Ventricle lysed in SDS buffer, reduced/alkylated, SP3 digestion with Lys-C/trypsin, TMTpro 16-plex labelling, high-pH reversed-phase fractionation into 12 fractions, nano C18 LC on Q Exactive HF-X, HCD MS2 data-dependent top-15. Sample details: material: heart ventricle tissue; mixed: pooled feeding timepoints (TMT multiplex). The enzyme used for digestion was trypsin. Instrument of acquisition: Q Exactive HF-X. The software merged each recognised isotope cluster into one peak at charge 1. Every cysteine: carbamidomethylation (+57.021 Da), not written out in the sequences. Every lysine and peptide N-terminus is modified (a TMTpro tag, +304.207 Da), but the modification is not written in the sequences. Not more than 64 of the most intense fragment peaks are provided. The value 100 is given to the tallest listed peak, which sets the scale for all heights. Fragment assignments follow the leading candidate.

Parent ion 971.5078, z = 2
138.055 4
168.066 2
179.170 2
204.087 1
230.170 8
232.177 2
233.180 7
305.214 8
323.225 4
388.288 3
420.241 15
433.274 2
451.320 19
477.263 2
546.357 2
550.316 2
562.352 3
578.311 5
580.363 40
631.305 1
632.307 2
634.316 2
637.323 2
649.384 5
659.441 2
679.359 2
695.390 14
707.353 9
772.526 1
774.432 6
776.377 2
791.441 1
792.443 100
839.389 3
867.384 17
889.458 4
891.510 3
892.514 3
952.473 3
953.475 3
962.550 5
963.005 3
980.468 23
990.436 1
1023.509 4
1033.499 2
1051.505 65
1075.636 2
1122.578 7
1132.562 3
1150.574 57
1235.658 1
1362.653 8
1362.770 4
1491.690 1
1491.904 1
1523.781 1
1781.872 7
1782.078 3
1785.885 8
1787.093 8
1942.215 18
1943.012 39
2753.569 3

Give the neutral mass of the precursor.
Neutral mass = 2 × (m/z − 1.00728) = 1941.001 Da.

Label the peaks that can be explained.
451.320 [y1+], 580.363 [y2+], 695.390 [y3+], 792.443 [y4+], 891.510 [y5+], 962.550 [y6+], 1075.636 [y7+], 1235.658 [y8+], 420.241 [b1+], 477.263 [b2+], 578.311 [b3+], 707.353 [b4+], 867.384 [b5+], 980.468 [b6+], 1051.505 [b7+], 1150.574 [b8+], 1362.653 [b10+], 1491.690 [b11+], 562.352 [y2-H2O+], 774.432 [y4-H2O+], 1033.499 [b7-H2O+], 1132.562 [b8-H2O+], 550.316 [a3+], 679.359 [a4+], 839.389 [a5+], 952.473 [a6+], 1023.509 [a7+], 1122.578 [a8+], 305.214 [intact tag]

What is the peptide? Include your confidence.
{"DGTECLAVPN[+0.9840]EK": "99%"}

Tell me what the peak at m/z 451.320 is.
m/z 451.320 is identified as y1+, representing the last residue (K), charge 1+.

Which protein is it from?
Ovotransferrin-like isoform X1 (LOC103064616, A0A9F2WCU5), residues 664 to 675; number of other genes with the same peptide: 1.

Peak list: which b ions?
b1, b2, b3, b4, b5, b6, b7, b8, b10 and b11.